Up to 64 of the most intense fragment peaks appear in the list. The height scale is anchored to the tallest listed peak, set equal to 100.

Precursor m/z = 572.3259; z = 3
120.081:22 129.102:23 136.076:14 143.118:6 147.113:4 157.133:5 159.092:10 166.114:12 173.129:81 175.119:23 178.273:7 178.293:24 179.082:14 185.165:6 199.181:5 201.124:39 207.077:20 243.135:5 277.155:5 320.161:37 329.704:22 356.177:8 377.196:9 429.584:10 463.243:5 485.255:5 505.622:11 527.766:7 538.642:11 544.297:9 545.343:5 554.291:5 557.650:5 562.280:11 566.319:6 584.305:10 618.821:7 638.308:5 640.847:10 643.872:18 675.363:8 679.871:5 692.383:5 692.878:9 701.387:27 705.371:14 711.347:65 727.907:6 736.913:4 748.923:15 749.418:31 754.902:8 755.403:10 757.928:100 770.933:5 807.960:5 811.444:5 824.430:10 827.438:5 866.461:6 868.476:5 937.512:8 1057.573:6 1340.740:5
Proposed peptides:
1. TVLDMLIRDVVERR | 0.90
Modifications: none
Elemental formula: C73H131N23O22S
Theoretical neutral mass: 1713.9560 Da
Explained intensity: 46%
Bonds covered: 7 of 13
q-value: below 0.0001
Precursor neutral mass: 1713.956 Da
Order taken from the database: M5-D9, V10-E12
Explained peaks: 166.114 [y2 2+], 173.129 [a2], 175.119 [y1], 201.124 [b2], 329.704 [y5 2+], 505.622 [y12 3+], 538.642 [y13 3+], 566.319 [prec-H2O 3+], 643.872 [y10 2+], 692.383 [y11-H2O 2+], 692.878 [b12 2+], 701.387 [y11 2+], 748.923 [y12-H2O 2+], 749.418 [y12-NH3 2+], 757.928 [y12 2+], 770.933 [b13 2+], 1057.573 [b9]

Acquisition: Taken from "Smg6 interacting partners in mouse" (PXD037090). The sample originates from Mus musculus. Digested with trypsin. The measurements used LTQ Orbitrap Elite as the mass spectrometer and HCD for fragmentation.